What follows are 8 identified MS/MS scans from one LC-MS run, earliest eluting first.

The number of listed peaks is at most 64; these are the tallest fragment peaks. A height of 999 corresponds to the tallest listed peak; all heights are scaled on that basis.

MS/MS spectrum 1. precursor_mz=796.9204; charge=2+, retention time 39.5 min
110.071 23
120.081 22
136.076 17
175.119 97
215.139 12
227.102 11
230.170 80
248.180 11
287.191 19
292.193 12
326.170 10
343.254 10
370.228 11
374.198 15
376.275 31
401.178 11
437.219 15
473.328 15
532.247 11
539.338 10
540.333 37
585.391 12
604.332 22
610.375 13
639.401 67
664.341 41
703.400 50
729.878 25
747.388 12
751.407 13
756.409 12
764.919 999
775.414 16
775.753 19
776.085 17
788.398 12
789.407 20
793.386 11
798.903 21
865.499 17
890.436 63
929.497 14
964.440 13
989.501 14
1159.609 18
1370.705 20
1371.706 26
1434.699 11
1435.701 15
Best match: [TMT6plex]-GM[Oxidation]GLVPEVFNER - confident
Precursor error: +2.0 ppm
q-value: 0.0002
Protein's organism: Oceanidesulfovibrio marinus
Fragment assignments:
110.071 23 none
120.081 22 imm(F)
136.076 17 none
175.119 97 y1
215.139 12 none
227.102 11 none
230.170 80 tag ion
248.180 11 none
287.191 19 b1
292.193 12 none
326.170 10 none
343.254 10 none
370.228 11 b2-CH4SO
374.198 15 none
376.275 31 none
401.178 11 y3-NH3
437.219 15 none
473.328 15 none
532.247 11 none
539.338 10 none
540.333 37 b4-CH4SO
585.391 12 none
604.332 22 b4
610.375 13 none
639.401 67 b5-CH4SO
664.341 41 y5
703.400 50 b5
729.878 25 none
747.388 12 none
751.407 13 none
756.409 12 none
764.919 999 precursor-CH4SO^2
775.414 16 none
775.753 19 none
776.085 17 none
788.398 12 precursor-NH3^2
789.407 20 none
793.386 11 y6
798.903 21 none
865.499 17 b7-CH4SO
890.436 63 y7
929.497 14 b7
964.440 13 none
989.501 14 y8
1159.609 18 y10
1370.705 20 none
1371.706 26 none
1434.699 11 none
1435.701 15 none

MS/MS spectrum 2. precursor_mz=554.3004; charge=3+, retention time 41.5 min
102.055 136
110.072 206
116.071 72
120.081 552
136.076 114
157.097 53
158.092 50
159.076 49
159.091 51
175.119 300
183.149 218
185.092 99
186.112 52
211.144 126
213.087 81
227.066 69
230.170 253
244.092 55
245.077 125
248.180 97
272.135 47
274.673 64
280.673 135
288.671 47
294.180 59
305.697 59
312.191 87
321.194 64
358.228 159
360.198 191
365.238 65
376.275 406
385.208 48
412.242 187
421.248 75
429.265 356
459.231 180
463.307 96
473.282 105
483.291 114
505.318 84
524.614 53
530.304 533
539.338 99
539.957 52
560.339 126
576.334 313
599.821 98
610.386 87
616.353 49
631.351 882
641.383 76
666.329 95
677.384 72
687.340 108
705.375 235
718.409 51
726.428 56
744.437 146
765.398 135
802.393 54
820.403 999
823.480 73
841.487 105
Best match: [TMT6plex]-QAFEDPLTGLANR - confident
Precursor error: +0.6 ppm
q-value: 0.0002
Fragment assignments:
102.055 136 imm(E)
110.072 206 none
116.071 72 none
120.081 552 imm(F)
136.076 114 none
157.097 53 none
158.092 50 y1-NH3
159.076 49 internal-TG
159.091 51 none
175.119 300 y1
183.149 218 internal-PL-CO
185.092 99 internal-DP-CO
186.112 52 none
211.144 126 internal-PL
213.087 81 internal-DP
227.066 69 internal-ED-H2O
230.170 253 tag ion
244.092 55 none
245.077 125 internal-ED
248.180 97 none
272.135 47 y2-NH3
274.673 64 none
280.673 135 none
288.671 47 none
294.180 59 internal-PLT-H2O
305.697 59 none
312.191 87 internal-PLT
321.194 64 none
358.228 159 b1
360.198 191 y3
365.238 65 none
376.275 406 none
385.208 48 none
412.242 187 b2-NH3
421.248 75 y8^2
429.265 356 b2
459.231 180 none
463.307 96 none
473.282 105 y4
483.291 114 none
505.318 84 none
524.614 53 none
530.304 533 y5
539.338 99 none
539.957 52 none
560.339 126 none
576.334 313 b3
599.821 98 none
610.386 87 none
616.353 49 none
631.351 882 y6
641.383 76 none
666.329 95 none
677.384 72 a4
687.340 108 none
705.375 235 b4
718.409 51 none
726.428 56 y7-H2O
744.437 146 y7
765.398 135 none
802.393 54 b5-H2O
820.403 999 b5
823.480 73 y8-H2O
841.487 105 y8

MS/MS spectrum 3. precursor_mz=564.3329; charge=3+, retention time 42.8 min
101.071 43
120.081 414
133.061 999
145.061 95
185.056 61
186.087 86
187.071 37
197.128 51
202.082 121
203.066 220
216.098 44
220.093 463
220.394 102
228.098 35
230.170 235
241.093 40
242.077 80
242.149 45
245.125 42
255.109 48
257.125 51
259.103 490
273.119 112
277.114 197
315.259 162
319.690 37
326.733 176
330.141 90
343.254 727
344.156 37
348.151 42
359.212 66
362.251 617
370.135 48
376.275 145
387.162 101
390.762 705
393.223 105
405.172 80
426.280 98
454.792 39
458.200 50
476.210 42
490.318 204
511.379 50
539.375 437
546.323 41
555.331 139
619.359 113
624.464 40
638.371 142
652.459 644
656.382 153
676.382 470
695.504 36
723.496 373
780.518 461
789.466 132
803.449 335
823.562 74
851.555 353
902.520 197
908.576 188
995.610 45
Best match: [TMT6plex]-EPVTFVIGENK[TMT6plex] - confident
Precursor error: +3.6 ppm
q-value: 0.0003
Protein's organism: Oceanidesulfovibrio marinus
Fragment assignments:
101.071 43 none
120.081 414 imm(F)
133.061 999 none
145.061 95 none
185.056 61 none
186.087 86 none
187.071 37 none
197.128 51 none
202.082 121 none
203.066 220 none
216.098 44 none
220.093 463 none
220.394 102 none
228.098 35 none
230.170 235 tag ion
241.093 40 none
242.077 80 none
242.149 45 none
245.125 42 none
255.109 48 none
257.125 51 none
259.103 490 none
273.119 112 none
277.114 197 none
315.259 162 none
319.690 37 none
326.733 176 none
330.141 90 none
343.254 727 none
344.156 37 none
348.151 42 none
359.212 66 b1
362.251 617 none
370.135 48 none
376.275 145 y1
387.162 101 none
390.762 705 none
393.223 105 none
405.172 80 none
426.280 98 none
454.792 39 none
458.200 50 none
476.210 42 none
490.318 204 y2
511.379 50 none
539.375 437 none
546.323 41 none
555.331 139 b3
619.359 113 y3
624.464 40 none
638.371 142 b4-H2O
652.459 644 none
656.382 153 b4
676.382 470 y4
695.504 36 none
723.496 373 none
780.518 461 none
789.466 132 y5
803.449 335 b5
823.562 74 none
851.555 353 none
902.520 197 b6
908.576 188 none
995.610 45 none

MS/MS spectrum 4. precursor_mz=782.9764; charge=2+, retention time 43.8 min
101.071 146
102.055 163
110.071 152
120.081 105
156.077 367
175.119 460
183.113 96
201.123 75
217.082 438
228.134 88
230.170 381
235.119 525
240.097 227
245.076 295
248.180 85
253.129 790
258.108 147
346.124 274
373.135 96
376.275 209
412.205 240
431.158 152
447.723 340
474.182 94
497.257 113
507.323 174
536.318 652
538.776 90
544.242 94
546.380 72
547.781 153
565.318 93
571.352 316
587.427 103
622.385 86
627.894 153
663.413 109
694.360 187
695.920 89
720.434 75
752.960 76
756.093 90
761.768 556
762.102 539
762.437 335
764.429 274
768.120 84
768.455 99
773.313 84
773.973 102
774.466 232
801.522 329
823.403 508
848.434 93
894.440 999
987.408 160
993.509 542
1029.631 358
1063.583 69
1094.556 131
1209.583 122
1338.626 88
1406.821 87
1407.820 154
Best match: [TMT6plex]-K[TMT6plex]VDLDTLFR - probable
Precursor error: -0.5 ppm
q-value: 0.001
Protein's organism: Oceanidesulfovibrio marinus
Fragment assignments:
101.071 146 none
102.055 163 none
110.071 152 none
120.081 105 imm(F)
156.077 367 none
175.119 460 y1
183.113 96 none
201.123 75 none
217.082 438 none
228.134 88 none
230.170 381 tag ion
235.119 525 none
240.097 227 none
245.076 295 none
248.180 85 none
253.129 790 none
258.108 147 none
346.124 274 none
373.135 96 none
376.275 209 none
412.205 240 none
431.158 152 none
447.723 340 none
474.182 94 none
497.257 113 none
507.323 174 none
536.318 652 y4
538.776 90 none
544.242 94 none
546.380 72 none
547.781 153 none
565.318 93 none
571.352 316 none
587.427 103 b1
622.385 86 b7^2
627.894 153 none
663.413 109 none
694.360 187 none
695.920 89 b8^2
720.434 75 none
752.960 76 none
756.093 90 none
761.768 556 none
762.102 539 none
762.437 335 none
764.429 274 y6
768.120 84 none
768.455 99 none
773.313 84 none
773.973 102 precursor-H2O^2
774.466 232 precursor-NH3^2
801.522 329 b3
823.403 508 none
848.434 93 none
894.440 999 none
987.408 160 none
993.509 542 none
1029.631 358 b5
1063.583 69 none
1094.556 131 none
1209.583 122 none
1338.626 88 none
1406.821 87 none
1407.820 154 none

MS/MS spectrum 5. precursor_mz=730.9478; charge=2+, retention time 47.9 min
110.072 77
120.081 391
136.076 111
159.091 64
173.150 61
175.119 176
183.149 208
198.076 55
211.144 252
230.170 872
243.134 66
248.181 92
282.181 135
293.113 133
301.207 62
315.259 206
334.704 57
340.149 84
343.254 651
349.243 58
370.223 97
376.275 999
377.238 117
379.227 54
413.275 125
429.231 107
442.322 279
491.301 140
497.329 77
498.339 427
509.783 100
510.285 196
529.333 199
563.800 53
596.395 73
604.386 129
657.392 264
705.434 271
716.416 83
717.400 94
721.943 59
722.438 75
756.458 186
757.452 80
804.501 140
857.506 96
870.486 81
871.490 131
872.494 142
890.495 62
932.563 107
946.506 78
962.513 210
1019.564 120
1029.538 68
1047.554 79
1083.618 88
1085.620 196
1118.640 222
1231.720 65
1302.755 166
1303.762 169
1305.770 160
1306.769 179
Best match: [TMT6plex]-LWQVTLDK[TMT6plex] - confident
Precursor error: +0.4 ppm
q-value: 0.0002
Protein's organism: Oceanidesulfovibrio marinus
Fragment assignments:
110.072 77 none
120.081 391 none
136.076 111 none
159.091 64 imm(W)
173.150 61 none
175.119 176 none
183.149 208 none
198.076 55 none
211.144 252 none
230.170 872 tag ion
243.134 66 none
248.181 92 none
282.181 135 none
293.113 133 none
301.207 62 none
315.259 206 a1
334.704 57 none
340.149 84 none
343.254 651 b1
349.243 58 none
370.223 97 none
376.275 999 y1
377.238 117 none
379.227 54 none
413.275 125 none
429.231 107 internal-VTLD
442.322 279 none
491.301 140 y2
497.329 77 none
498.339 427 none
509.783 100 none
510.285 196 none
529.333 199 b2
563.800 53 none
596.395 73 none
604.386 129 y3
657.392 264 b3
705.434 271 y4
716.416 83 none
717.400 94 none
721.943 59 precursor-H2O^2
722.438 75 precursor-NH3^2
756.458 186 b4
757.452 80 none
804.501 140 y5
857.506 96 b5
870.486 81 none
871.490 131 none
872.494 142 none
890.495 62 none
932.563 107 y6
946.506 78 none
962.513 210 none
1019.564 120 none
1029.538 68 none
1047.554 79 none
1083.618 88 none
1085.620 196 b7
1118.640 222 y7
1231.720 65 none
1302.755 166 none
1303.762 169 none
1305.770 160 none
1306.769 179 none

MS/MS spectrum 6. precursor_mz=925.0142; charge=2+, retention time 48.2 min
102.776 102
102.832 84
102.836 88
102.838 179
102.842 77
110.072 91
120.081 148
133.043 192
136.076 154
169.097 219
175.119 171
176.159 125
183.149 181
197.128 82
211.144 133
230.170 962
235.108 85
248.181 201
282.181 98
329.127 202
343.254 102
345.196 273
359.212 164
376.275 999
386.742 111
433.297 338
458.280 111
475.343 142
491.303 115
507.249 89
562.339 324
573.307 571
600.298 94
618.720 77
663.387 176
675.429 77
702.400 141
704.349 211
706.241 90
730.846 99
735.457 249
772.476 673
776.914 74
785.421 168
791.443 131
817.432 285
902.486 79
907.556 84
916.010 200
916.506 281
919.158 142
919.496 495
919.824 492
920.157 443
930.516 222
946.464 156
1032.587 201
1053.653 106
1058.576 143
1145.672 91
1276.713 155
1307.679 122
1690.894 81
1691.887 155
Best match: [TMT6plex]-DLDMLLQQTEGK[TMT6plex] - confident
Precursor error: +3.8 ppm
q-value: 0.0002
Fragment assignments:
102.776 102 none
102.832 84 none
102.836 88 none
102.838 179 none
102.842 77 none
110.072 91 none
120.081 148 none
133.043 192 none
136.076 154 none
169.097 219 none
175.119 171 none
176.159 125 none
183.149 181 none
197.128 82 none
211.144 133 none
230.170 962 tag ion
235.108 85 none
248.181 201 none
282.181 98 none
329.127 202 none
343.254 102 none
345.196 273 b1
359.212 164 none
376.275 999 y1
386.742 111 none
433.297 338 y2
458.280 111 b2
475.343 142 none
491.303 115 none
507.249 89 none
562.339 324 y3
573.307 571 b3
600.298 94 none
618.720 77 none
663.387 176 y4
675.429 77 none
702.400 141 none
704.349 211 b4
706.241 90 none
730.846 99 none
735.457 249 none
772.476 673 none
776.914 74 none
785.421 168 none
791.443 131 y5
817.432 285 b5
902.486 79 none
907.556 84 none
916.010 200 precursor-H2O^2
916.506 281 precursor-H2O^2 M+1
919.158 142 none
919.496 495 y6
919.824 492 none
920.157 443 none
930.516 222 b6
946.464 156 none
1032.587 201 y7
1053.653 106 none
1058.576 143 b7
1145.672 91 y8
1276.713 155 y9
1307.679 122 none
1690.894 81 none
1691.887 155 none

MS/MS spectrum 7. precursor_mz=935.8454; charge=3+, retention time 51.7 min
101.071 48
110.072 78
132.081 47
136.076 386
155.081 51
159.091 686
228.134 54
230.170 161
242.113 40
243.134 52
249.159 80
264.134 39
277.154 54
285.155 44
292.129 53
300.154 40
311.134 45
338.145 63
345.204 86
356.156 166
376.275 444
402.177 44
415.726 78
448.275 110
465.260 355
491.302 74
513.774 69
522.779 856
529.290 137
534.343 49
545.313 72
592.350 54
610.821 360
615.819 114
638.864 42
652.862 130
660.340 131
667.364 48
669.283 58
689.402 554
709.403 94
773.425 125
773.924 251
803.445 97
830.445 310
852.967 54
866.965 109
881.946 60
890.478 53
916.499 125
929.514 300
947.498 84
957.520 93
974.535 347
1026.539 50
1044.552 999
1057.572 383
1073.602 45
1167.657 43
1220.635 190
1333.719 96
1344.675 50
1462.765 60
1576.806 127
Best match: [TMT6plex]-DAGSVGLGAPLHLEWVPDEVTGK[TMT6plex] - probable
Precursor error: +1.0 ppm
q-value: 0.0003
Protein's organism: Oceanidesulfovibrio marinus
Fragment assignments:
101.071 48 none
110.072 78 imm(H)
132.081 47 none
136.076 386 none
155.081 51 none
159.091 686 imm(W)
228.134 54 internal-GLG
230.170 161 tag ion
242.113 40 none
243.134 52 none
249.159 80 none
264.134 39 none
277.154 54 none
285.155 44 none
292.129 53 none
300.154 40 none
311.134 45 none
338.145 63 none
345.204 86 none
356.156 166 none
376.275 444 y1
402.177 44 none
415.726 78 none
448.275 110 none
465.260 355 none
491.302 74 none
513.774 69 none
522.779 856 none
529.290 137 none
534.343 49 y3
545.313 72 none
592.350 54 none
610.821 360 none
615.819 114 none
638.864 42 none
652.862 130 b12^2
660.340 131 none
667.364 48 none
669.283 58 none
689.402 554 none
709.403 94 b13^2
773.425 125 none
773.924 251 b14^2
803.445 97 none
830.445 310 none
852.967 54 none
866.965 109 b15^2
881.946 60 none
890.478 53 none
916.499 125 b16^2
929.514 300 none
947.498 84 none
957.520 93 b9
974.535 347 y7
1026.539 50 none
1044.552 999 none
1057.572 383 none
1073.602 45 y8
1167.657 43 b11
1220.635 190 none
1333.719 96 none
1344.675 50 none
1462.765 60 none
1576.806 127 none
Likely interfering peptide: [TMT6plex]-SLDDLGVQYIEGGWPGSNPTDK[TMT6plex] (3+), giving 491.30 is y2, 545.31 is b3, 592.35 is y3, 660.34 is b4, 689.40 is y4, 773.43 is b5, 803.45 is y5, 830.45 is b6, 890.48 is y6, 929.51 is b7, 947.50 is y7, 1044.55 is y8, 1057.57 is b8, 1220.64 is b9, 1333.72 is b10, 1344.68 is y11, 1462.77 is b11, 1576.81 is b13

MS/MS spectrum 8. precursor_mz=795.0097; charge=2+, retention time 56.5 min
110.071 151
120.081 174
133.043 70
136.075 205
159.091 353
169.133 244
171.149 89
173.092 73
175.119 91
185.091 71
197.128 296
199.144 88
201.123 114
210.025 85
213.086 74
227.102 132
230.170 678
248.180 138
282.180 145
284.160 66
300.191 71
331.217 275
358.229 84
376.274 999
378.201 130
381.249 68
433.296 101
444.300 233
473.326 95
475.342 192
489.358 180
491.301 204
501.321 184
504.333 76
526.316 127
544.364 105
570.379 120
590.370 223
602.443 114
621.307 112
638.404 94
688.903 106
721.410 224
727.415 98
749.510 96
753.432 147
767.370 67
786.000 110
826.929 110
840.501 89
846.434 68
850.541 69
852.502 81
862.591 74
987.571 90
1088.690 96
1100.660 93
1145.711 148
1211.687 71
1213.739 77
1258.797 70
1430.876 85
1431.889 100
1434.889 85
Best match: [TMT6plex]-TLGPELFIIK[TMT6plex] - confident
Precursor error: +2.7 ppm
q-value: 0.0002
Protein's organism: Oceanidesulfovibrio marinus
Fragment assignments:
110.071 151 none
120.081 174 imm(F)
133.043 70 none
136.075 205 none
159.091 353 none
169.133 244 none
171.149 89 none
173.092 73 none
175.119 91 none
185.091 71 none
197.128 296 none
199.144 88 none
201.123 114 none
210.025 85 none
213.086 74 none
227.102 132 none
230.170 678 tag ion
248.180 138 none
282.180 145 none
284.160 66 none
300.191 71 none
331.217 275 b1
358.229 84 none
376.274 999 y1
378.201 130 none
381.249 68 none
433.296 101 none
444.300 233 b2
473.326 95 a3
475.342 192 none
489.358 180 y2
491.301 204 none
501.321 184 b3
504.333 76 none
526.316 127 none
544.364 105 none
570.379 120 none
590.370 223 none
602.443 114 y3
621.307 112 none
638.404 94 none
688.903 106 none
721.410 224 none
727.415 98 b5
749.510 96 y4
753.432 147 none
767.370 67 none
786.000 110 precursor-H2O^2
826.929 110 none
840.501 89 b6
846.434 68 none
850.541 69 none
852.502 81 none
862.591 74 y5
987.571 90 b7
1088.690 96 y7
1100.660 93 b8
1145.711 148 y8
1211.687 71 none
1213.739 77 b9
1258.797 70 y9
1430.876 85 none
1431.889 100 none
1434.889 85 none

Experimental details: The biological source of the sample is Oceanidesulfovibrio marinus. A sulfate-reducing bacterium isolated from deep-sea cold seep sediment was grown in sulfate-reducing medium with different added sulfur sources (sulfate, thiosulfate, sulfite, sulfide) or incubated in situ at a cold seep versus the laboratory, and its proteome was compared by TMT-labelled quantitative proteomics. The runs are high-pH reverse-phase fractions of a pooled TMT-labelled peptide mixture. The sample was digested using trypsin. Fragmentation was carried out by HCD, with Q Exactive Plus as the instrument.